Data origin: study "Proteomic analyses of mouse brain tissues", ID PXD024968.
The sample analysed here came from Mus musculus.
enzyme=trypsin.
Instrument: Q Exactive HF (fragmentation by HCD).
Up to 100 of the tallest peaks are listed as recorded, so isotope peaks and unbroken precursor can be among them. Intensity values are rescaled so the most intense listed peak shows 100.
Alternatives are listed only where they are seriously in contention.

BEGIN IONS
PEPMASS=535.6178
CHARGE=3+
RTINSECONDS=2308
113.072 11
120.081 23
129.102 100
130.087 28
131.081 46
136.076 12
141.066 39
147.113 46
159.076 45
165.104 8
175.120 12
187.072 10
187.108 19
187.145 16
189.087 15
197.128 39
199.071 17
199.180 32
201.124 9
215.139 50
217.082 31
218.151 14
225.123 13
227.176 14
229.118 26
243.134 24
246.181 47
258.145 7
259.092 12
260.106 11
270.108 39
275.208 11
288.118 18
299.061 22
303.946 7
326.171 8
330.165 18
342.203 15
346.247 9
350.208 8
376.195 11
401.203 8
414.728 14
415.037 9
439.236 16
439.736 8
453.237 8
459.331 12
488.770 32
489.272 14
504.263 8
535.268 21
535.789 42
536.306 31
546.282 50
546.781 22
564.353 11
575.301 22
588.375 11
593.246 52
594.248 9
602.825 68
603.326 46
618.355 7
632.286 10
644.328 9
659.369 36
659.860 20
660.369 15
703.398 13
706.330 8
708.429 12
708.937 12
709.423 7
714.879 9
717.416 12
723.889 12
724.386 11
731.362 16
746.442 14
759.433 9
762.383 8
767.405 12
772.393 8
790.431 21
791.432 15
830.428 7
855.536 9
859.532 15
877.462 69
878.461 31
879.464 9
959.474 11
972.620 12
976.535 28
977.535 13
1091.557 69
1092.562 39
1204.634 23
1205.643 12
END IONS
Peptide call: ASEIIDVSSKAEEVK (secure)
PTMs: none
Chemical formula: C68H117N17O27
Theoretical neutral mass: 1603.8305 Da
Precursor error: +0.7 ppm
Backbone bonds with an ion: 13 of 14
Taxon: Mus musculus
Residues the ladder does not order: none
Ion assignments:
129.10,y1-H2O+
1091.56,y10+
877.46,y8+
602.83,y11++
546.28,y10++
215.14,internal-EI-CO
246.18,y2+
603.33,y11++ M+1
131.08,a2+
147.11,y1+
159.08,b2+
141.07,b2-H2O+
270.11,b3-H2O+
1092.56,y10+ M+1
659.37,y12++
199.18,internal-II-CO
488.77,y9++
217.08,internal-SE
878.46,y8+ M+1
976.54,y9+
130.09,y1-NH3+
229.12,internal-ID
243.13,internal-EI
1204.63,y11+
575.30,y5+
546.78,y10++ M+1
790.43,y7+
187.11,internal-VS
288.12,b3+
330.17,internal-SEI
199.07,internal-SE-H2O
439.24,y8++
342.20,internal-IID
189.09,internal-SE-CO
791.43,y7+ M+1
489.27,y9++ M+1
227.18,internal-II
225.12,internal-EI-H2O
977.54,y9+ M+1
703.40,y6+
723.89,y13++
1205.64,y11+ M+1
767.41,y14++
259.09,internal-EE
724.39,y13++ M+1
714.88,y13-H2O++
879.46,y8+ M+2
201.12,internal-ID-CO
401.20,b4+
439.74,y8++ M+1
504.26,y4+